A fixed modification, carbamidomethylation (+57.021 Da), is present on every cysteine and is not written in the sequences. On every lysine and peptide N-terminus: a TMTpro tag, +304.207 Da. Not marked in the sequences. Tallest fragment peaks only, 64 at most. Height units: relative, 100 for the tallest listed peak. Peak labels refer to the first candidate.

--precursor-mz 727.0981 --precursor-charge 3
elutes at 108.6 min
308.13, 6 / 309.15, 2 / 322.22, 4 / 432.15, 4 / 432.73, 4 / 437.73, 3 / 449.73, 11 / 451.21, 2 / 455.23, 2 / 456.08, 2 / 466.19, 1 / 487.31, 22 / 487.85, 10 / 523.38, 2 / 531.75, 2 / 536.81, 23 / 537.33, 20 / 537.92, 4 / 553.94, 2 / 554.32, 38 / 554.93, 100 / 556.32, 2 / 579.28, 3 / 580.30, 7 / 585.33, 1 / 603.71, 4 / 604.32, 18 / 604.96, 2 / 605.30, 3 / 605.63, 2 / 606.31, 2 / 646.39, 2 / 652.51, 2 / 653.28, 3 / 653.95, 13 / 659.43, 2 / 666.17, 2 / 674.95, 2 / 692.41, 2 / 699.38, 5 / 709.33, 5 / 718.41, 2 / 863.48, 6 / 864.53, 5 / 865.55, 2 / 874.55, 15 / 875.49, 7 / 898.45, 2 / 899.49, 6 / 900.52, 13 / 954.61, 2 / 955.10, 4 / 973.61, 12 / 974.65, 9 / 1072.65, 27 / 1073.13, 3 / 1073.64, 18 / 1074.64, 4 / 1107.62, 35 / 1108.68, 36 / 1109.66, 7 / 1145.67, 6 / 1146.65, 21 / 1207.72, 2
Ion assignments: y8+ (863.48), y8++ (432.15), y10+ (1107.62), y10++ (554.32), y11++ (604.32), b3+ (646.39), b5+ (874.55), b6+ (973.61), b6++ (487.31), b7+ (1072.65), b7++ (536.81), y5-H2O+ (537.33), b5+ M+1 (875.49), b6+ M+1 (974.65)
Best match: ILDLDVVPFPNPIGLPR (0.99)
Molecular formula: C97[13C]7H168N22[15N]2O26 | Calculated monoisotopic mass: 2178.2737 Da | Error: -0.6 ppm | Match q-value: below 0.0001 | Protein: SalK (KY5_6336c, A0A291QIP6) | Species: Streptomyces formicae | Residues whose order the peaks leave open: I1-D3, L4-D5, P8-F9, P10-R17

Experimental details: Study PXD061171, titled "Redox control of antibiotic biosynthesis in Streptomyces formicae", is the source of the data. Species: Streptomyces formicae. Biomass from SFM agar (5 days, cellophane) lysed in SDS, chloroform/methanol precipitation, trypsin digestion in SDC, TMT16plex labelling, pooled, high-pH reversed-phase fractionation, LC-MS/MS on Orbitrap Eclipse. Experimental condition: material: whole-cell biomass; medium: SFM agar; time: 5 days growth. Cleavage enzyme: trypsin. Fragmentation: CID; instrument: Orbitrap Eclipse. Low-resolution MS/MS; allow 0.5 m/z on fragment masses.